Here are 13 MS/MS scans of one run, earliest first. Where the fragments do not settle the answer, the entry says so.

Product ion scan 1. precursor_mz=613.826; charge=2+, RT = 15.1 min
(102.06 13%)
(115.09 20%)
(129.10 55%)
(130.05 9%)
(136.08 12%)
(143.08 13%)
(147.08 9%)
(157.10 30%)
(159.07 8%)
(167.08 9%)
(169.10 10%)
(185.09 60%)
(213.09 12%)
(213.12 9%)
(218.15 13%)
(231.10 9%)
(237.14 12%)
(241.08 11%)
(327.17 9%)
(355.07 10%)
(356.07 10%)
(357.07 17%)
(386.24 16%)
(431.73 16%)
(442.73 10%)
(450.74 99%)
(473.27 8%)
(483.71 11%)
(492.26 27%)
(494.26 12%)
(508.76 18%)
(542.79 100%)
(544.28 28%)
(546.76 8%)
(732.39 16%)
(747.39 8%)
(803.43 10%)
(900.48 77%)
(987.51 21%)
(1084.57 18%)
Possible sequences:
* AAPSPASTASPAKA	99%
What each peak is:
115.09  a2
143.08  b2
157.10  PS-CO internal
167.08  PS-H2O internal
169.10  AP internal
185.09  PS internal
218.15  y2
327.17  b4
386.24  y4
450.74  y10++
473.27  y5
494.26  y11++
542.79  y12++
732.39  y8
803.43  y9
900.48  y10
987.51  y11
1084.57  y12

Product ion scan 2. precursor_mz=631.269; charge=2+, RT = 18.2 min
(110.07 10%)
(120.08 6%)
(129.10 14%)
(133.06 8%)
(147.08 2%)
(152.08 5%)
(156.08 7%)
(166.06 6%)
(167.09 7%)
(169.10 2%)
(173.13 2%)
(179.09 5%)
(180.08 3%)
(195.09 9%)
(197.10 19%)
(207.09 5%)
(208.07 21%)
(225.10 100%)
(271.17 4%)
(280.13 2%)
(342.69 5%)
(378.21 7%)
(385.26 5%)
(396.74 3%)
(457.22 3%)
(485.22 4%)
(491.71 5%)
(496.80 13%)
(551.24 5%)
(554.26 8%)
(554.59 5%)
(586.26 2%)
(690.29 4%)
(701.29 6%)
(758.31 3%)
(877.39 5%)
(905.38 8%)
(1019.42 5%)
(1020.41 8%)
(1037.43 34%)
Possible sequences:
* SHPSYHTDGFN	90%
What each peak is:
110.07  H immonium
120.08  F immonium
133.06  y1
197.10  a2
207.09  b2-H2O
225.10  b2
280.13  y2
485.22  HPSY internal
491.71  b9++
586.26  PSYHT internal
690.29  y6
701.29  PSYHTD internal
1019.42  y9-H2O
1020.41  y9-NH3
1037.43  y9

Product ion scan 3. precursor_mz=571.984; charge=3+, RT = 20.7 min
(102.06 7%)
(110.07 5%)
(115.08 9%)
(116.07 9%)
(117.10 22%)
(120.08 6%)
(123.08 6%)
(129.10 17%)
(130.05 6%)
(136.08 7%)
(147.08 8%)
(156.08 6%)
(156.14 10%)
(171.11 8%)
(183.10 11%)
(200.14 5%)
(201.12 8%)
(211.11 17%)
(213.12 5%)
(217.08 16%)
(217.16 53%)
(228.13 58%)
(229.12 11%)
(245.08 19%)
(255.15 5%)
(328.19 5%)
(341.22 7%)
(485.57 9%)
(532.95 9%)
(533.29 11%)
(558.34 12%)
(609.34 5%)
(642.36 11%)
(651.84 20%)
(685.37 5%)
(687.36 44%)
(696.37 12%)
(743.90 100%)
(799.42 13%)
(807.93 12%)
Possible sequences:
* VQLAGTRESVDSAKPR	90%
What each peak is:
102.06  E immonium
200.14  a2
211.11  b2-NH3
217.08  ES internal
228.13  b2
255.15  y2-NH3
341.22  b3
558.34  y5
651.84  y12++
687.36  y13++
743.90  y14++
799.42  y15-NH3++
807.93  y15++

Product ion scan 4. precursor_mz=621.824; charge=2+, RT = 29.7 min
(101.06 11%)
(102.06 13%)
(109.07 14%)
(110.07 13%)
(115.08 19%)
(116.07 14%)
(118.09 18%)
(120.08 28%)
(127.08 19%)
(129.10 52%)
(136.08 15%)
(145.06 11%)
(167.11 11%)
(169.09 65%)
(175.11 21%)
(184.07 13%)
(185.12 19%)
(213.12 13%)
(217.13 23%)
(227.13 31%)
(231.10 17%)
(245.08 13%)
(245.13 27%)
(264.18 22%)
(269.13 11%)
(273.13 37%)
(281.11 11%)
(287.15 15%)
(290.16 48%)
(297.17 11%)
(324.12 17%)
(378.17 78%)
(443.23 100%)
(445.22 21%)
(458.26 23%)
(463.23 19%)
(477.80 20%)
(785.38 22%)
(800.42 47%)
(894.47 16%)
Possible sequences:
* KSELPSSAPGGGGV	90%
What each peak is:
102.06  E immonium
118.09  y1
175.11  y2
269.13  PGGG internal
443.23  y6
458.26  b4
785.38  y10
800.42  b8

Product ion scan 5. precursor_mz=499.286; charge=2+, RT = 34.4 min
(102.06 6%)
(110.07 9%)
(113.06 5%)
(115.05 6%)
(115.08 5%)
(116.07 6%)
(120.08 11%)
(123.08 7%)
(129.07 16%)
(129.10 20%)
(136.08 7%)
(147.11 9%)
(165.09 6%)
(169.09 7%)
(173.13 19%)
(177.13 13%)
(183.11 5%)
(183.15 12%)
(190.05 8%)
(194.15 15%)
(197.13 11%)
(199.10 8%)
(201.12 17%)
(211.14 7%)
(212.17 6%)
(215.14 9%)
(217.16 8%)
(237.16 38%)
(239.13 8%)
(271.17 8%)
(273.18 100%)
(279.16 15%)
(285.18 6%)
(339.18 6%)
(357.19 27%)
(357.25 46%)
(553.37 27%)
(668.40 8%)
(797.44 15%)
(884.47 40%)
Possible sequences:
* ISEDPVPIK	99%
What each peak is:
102.06  E immonium
129.10  y1-H2O
147.11  y1
173.13  a2
183.11  b2-H2O
201.12  b2
357.25  y3
553.37  y5
668.40  y6
797.44  y7
884.47  y8

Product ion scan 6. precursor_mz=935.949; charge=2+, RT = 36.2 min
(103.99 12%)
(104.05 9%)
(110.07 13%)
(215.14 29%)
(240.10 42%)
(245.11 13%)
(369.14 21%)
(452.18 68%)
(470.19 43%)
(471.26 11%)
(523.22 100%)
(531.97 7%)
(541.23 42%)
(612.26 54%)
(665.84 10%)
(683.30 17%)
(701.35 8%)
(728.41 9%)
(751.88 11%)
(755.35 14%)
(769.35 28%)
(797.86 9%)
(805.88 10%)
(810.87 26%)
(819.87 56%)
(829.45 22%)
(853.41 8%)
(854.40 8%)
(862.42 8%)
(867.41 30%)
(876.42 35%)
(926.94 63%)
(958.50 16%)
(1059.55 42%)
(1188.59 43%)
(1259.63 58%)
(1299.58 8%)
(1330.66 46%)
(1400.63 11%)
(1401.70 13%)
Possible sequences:
* (-17.03)-QQETAAAETETRTHTLT	99%
What each peak is:
110.07  H immonium
215.14  y2-H2O
240.10  b2
369.14  b3
452.18  b4-H2O
470.19  b4
471.26  y4
523.22  b5-H2O
541.23  b5
612.26  b6
665.84  y12++
683.30  b7
701.35  y13++
728.41  y6
751.88  y14++
769.35  b14++
810.87  b15-H2O++
819.87  b15++
829.45  y7
867.41  b16-H2O++
876.42  b16++
926.94  parent-H2O++
958.50  y8
1059.55  y9
1188.59  y10
1259.63  y11
1299.58  b12
1330.66  y12
1400.63  b13
1401.70  y13

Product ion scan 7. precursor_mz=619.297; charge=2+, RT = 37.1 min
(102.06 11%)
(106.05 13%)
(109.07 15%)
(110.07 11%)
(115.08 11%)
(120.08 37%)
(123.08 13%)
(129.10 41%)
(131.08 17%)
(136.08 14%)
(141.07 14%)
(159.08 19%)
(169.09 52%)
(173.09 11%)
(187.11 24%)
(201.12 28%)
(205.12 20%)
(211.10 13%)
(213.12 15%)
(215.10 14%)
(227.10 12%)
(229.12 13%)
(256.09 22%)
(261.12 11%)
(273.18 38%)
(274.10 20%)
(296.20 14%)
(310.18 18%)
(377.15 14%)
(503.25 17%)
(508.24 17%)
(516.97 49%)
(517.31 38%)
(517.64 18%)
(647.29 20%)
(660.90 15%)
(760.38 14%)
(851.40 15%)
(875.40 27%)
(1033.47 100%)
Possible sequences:
* GTDLNRNFDVS	99%
What each peak is:
106.05  y1
120.08  F immonium
131.08  a2
141.07  b2-H2O
159.08  b2
187.11  y2-H2O
205.12  y2
256.09  b3-H2O
274.10  b3
377.15  NFD internal
508.24  b9-H2O++
851.40  y7
1033.47  b9

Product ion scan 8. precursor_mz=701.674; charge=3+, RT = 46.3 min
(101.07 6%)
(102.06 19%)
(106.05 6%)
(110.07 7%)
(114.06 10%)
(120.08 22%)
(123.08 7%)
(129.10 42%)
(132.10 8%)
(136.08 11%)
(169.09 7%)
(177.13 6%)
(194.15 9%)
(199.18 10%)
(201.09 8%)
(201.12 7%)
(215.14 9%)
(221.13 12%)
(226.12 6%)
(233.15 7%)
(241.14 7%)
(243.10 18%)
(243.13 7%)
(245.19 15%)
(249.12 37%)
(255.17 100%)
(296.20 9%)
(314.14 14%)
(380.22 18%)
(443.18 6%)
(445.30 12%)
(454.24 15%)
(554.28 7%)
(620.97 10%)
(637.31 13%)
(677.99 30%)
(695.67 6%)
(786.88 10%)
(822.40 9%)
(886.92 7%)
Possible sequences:
* (+42.01)-AEAEAGGDEARCVRLSAERA	60%
What each peak is:
102.06  E immonium
114.06  b1
243.10  b2
314.14  b3
443.18  b4
620.97  y18+++
695.67  parent-H2O+++
786.88  y15-NH3++
822.40  y16-NH3++
886.92  y17-NH3++

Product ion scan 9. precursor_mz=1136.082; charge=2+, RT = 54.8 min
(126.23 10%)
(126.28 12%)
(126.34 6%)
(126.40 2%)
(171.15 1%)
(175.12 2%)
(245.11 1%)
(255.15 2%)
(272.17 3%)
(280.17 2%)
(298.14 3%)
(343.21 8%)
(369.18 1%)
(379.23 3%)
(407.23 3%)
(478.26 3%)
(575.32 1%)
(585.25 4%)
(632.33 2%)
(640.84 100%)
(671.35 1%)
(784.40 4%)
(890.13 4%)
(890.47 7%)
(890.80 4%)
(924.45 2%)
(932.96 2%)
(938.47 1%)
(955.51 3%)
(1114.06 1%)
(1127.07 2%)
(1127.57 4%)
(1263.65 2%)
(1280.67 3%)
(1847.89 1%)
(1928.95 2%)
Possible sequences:
* (-17.03)-QPVVPAEATDPVEQRAQEAPR	90%
What each peak is:
175.12  y1
255.15  y2-NH3
272.17  y2
280.17  a3
298.14  PAE internal
343.21  y3
369.18  PAEA internal
379.23  a4
407.23  b4
575.32  b6
585.25  PAEATD internal
632.33  y11-NH3++
640.84  y11++
671.35  y6
784.40  y14++
924.45  y17-NH3++
932.96  y17++
938.47  y8-NH3
955.51  y8
1127.07  parent-H2O++
1127.57  parent-NH3++
1263.65  y11-NH3
1280.67  y11
1847.89  y17-NH3
1928.95  b18

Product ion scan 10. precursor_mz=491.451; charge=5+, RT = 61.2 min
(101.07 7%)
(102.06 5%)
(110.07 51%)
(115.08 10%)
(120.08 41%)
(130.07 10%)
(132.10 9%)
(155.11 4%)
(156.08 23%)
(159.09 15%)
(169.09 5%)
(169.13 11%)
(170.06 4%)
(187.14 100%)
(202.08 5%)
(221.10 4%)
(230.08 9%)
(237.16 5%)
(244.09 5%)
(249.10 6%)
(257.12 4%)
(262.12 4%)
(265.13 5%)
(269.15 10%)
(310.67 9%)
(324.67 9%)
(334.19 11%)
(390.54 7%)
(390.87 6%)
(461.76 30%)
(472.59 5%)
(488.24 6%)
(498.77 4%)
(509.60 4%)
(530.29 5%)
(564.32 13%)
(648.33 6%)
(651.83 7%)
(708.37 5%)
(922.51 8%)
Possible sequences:
* PVHWQFNELDQHPADRILTH	90%
What each peak is:
101.07  Q immonium
102.06  E immonium
110.07  H immonium
120.08  F immonium
156.08  y1
159.09  W immonium
169.13  a2
244.09  NE internal
257.12  y2
262.12  FN internal
324.67  b5++
334.19  b3
461.76  y8++
472.59  y12+++
530.29  y9++
648.33  b5
651.83  y11++
708.37  y12++
922.51  y8

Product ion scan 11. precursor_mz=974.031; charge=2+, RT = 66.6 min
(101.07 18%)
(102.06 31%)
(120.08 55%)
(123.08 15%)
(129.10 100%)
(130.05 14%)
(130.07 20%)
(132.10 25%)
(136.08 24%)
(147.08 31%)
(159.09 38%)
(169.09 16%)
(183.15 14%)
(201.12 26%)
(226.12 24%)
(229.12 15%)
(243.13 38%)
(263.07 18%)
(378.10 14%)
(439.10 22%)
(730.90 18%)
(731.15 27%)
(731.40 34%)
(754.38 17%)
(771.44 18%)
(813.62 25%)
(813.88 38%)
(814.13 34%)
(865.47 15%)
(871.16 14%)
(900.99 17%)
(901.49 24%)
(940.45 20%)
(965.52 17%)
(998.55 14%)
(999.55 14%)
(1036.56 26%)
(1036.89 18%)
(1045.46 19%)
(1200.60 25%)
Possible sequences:
* KTQVQSVIDKASETLTAQ	60%
What each peak is:
101.07  Q immonium
102.06  E immonium
130.05  y1-NH3
147.08  y1
771.44  b7
865.47  b16++
900.99  b17++
901.49  b17++ iso1
965.52  parent-NH3++
999.55  b9

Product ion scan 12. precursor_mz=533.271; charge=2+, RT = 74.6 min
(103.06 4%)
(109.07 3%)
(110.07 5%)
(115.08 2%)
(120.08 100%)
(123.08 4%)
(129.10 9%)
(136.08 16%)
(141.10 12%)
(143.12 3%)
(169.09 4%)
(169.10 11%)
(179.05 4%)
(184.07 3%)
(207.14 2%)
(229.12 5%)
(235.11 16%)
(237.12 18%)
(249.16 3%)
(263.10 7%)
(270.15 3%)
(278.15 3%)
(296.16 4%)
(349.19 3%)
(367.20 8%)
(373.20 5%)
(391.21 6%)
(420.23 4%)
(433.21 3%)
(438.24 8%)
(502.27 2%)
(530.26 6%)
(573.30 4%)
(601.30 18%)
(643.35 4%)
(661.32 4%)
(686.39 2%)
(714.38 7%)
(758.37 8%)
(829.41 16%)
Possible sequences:
* APPTAYIDFA	99%
What each peak is:
120.08  F immonium
136.08  Y immonium
141.10  a2
169.10  b2
229.12  ID internal
235.11  AY internal
237.12  y2
263.10  DF internal
270.15  PTA internal
278.15  PPT-H2O internal
296.16  PPT internal
349.19  b4-H2O
367.20  b4
420.23  b5-H2O
433.21  PTAY internal
438.24  b5
530.26  PPTAY internal
573.30  a6
601.30  b6
643.35  PPTAYI internal
661.32  PTAYID internal
686.39  a7
714.38  b7
829.41  b8

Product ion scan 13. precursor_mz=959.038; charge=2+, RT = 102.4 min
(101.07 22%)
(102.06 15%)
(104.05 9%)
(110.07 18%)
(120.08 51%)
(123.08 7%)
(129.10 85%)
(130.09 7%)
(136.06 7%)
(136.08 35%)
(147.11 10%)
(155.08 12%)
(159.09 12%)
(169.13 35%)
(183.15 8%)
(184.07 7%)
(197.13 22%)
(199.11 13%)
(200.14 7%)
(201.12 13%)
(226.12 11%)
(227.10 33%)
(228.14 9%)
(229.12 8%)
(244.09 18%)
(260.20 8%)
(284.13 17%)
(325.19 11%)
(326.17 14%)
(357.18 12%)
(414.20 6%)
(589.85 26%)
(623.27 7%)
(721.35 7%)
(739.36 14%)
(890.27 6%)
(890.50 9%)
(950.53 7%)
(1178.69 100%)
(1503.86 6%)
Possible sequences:
* QDLGPEVPPENVLGALLR	60%
What each peak is:
101.07  a1
102.06  E immonium
244.09  b2
284.13  GPE internal
326.17  PEV internal
357.18  b3
414.20  b4
589.85  y11++
623.27  b6-NH3
721.35  b7-H2O
739.36  b7
1178.69  y11
1503.86  y14

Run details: The sample was sourced from Mus musculus. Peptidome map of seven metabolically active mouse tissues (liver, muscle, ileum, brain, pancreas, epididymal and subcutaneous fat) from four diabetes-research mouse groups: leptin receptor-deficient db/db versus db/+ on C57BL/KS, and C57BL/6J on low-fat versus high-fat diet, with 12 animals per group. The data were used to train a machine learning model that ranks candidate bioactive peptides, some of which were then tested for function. Sample details: material: brain; strain: C57BL/KS; genotype: Lepr db/+; health: lean control; time: age 15 weeks. No protease was used to prepare these peptides. Peptides were fragmented with HCD.